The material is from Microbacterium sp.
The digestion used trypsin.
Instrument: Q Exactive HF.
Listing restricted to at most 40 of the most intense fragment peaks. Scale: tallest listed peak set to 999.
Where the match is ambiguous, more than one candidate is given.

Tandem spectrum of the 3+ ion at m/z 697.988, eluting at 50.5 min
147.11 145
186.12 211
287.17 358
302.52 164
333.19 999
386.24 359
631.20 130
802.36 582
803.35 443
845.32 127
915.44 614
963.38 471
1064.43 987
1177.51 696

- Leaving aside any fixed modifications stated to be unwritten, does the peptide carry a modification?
  Yes. Mods: carbamidomethylation on C12.

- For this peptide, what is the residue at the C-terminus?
  K (lysine).

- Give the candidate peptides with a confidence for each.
  TGKVDEDGILTC(cam)SMHDWK - 99%

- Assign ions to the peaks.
  y1 (147.11), internal GK (186.12), b3 (287.17), y2 (333.19), b4 (386.24), b8 (802.36), y6 (803.35), b9 (915.44), y7 (963.38), y8 (1064.43), y9 (1177.51)

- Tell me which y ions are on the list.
  y1, y2, y6, y7, y8 and y9.

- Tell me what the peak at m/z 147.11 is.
  At m/z 147.11 the ion is y1, which denotes the last residue (K), charge 1+.

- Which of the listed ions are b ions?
  b3, b4, b8 and b9.

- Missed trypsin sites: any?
  Missed cleavages: 1; C-terminal to K3.